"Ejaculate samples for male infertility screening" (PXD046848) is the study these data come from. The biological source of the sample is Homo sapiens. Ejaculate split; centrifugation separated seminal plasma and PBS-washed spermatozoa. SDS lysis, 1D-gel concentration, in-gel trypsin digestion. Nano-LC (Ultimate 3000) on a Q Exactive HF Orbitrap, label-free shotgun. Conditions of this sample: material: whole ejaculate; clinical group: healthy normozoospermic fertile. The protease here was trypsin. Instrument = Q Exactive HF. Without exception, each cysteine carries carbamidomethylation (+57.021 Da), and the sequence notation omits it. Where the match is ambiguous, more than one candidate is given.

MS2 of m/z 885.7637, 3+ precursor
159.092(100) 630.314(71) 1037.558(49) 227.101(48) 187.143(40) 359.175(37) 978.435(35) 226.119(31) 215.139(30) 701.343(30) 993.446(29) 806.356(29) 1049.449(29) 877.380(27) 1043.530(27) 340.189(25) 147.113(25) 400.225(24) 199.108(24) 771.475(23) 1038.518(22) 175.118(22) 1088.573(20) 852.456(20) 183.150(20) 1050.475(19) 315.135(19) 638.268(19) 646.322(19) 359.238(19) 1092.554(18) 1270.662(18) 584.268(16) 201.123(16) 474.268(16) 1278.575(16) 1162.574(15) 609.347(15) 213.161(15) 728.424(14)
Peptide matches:
  TIYDIAWCQLTGALATACGDDAIR - 0.90
Monoisotopic mass: 2654.2469 Da | Precursor error: +8.4 ppm | Bonds covered: 10 of 23 | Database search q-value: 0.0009 | Organism: Homo sapiens | Precursor neutral mass: 2654.269 Da | Order not fixed by the main ion series: T1-I2, Y3-A13, G19-D20, A22-I23
Labelled peaks:
175.118	y1
359.238	y3
474.268	y4
646.322	y6
806.356	y7
877.380	y8
978.435	y9
1049.449	y10
1162.574	y11
215.139	b2
187.143	a2
159.092	immonium W